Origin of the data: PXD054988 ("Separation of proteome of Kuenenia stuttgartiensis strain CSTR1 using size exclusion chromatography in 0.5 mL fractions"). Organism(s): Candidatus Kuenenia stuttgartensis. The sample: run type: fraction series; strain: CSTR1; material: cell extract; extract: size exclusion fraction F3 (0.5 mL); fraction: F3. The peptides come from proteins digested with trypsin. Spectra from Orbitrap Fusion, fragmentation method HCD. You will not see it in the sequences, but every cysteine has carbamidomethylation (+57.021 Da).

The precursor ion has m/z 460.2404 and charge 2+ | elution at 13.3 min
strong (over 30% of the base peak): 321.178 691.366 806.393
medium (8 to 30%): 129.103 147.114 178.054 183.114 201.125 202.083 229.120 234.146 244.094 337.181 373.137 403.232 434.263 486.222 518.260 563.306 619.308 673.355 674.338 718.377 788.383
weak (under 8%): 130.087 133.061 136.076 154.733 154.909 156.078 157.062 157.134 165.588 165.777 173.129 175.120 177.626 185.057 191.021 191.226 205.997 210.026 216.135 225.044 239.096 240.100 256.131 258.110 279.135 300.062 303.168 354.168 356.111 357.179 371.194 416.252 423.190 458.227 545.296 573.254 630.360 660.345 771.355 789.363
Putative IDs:
1. IDQELSSK, firm
Molecular formula: C38H66N10O16; Theoretical neutral mass: 918.4658 Da; Share of listed intensity explained: 67%; Backbone bonds with an ion: 7 of 7; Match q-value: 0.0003; Species: Kuenenia stuttgartiensis; Measured neutral mass: 918.466 Da; Order not fixed by the main ion series: none
Fragment annotation: {"147.114": "y1", "234.146": "y2", "321.178": "y3", "434.263": "y4", "563.306": "y5", "691.366": "y6", "806.393": "y7", "229.120": "b2", "357.179": "b3", "486.222": "b4", "129.103": "y1-H2O", "130.087": "y1-NH3", "216.135": "y2-H2O", "303.168": "y3-H2O", "416.252": "y4-H2O", "545.296": "y5-H2O", "673.355": "y6-H2O", "674.338": "y6-NH3", "337.181": "y6-H2O²⁺", "788.383": "y7-H2O", "789.363": "y7-NH3", "201.125": "a2", "458.227": "a4", "240.100": "int(QE-H2O)", "244.094": "int(DQ)", "258.110": "int(QE)", "371.194": "int(QEL)", "373.137": "int(DQE)"}